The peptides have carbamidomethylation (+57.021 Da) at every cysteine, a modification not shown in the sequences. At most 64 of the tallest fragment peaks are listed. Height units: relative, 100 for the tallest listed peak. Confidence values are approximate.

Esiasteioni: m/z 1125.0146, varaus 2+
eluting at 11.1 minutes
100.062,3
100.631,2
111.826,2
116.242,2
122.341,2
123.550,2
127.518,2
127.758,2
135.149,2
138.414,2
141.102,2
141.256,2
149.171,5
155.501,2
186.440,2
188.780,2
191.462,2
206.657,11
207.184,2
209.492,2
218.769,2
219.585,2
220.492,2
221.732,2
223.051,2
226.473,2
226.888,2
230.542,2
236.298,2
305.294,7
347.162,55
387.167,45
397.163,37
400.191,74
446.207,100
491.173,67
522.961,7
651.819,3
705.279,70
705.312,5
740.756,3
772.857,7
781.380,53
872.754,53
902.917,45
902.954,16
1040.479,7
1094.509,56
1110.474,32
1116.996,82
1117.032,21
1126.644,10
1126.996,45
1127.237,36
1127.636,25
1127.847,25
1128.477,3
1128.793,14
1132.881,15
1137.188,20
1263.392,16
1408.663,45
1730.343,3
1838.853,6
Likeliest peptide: TCAIVCHPNGVAGMALSYDGR 90%
Mods: only the fixed ones
Chemical formula: C93H149N29O30S3
Calculated monoisotopic mass: 2248.0187 Da
Mass error: -1.8 ppm
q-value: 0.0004
From protein: Cilia- and flagella-associated protein 251 (Cfap251, E9Q743)
Location: 1034-1054
Precursor neutral mass: 2248.015 Da
Order taken from the database: T1-I4, V5-C6, H7-G10, A12-M14, A15-Y18, D19-R21
Fragment annotation:
m/z 347.162: y3
m/z 397.163: int. VCH
m/z 446.207: b4
m/z 705.312: b6
m/z 772.857: y15++
m/z 781.380: y7
m/z 1040.479: y10
m/z 1110.474: b10

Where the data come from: The sample under study is from Mus musculus. Digestion was done with trypsin.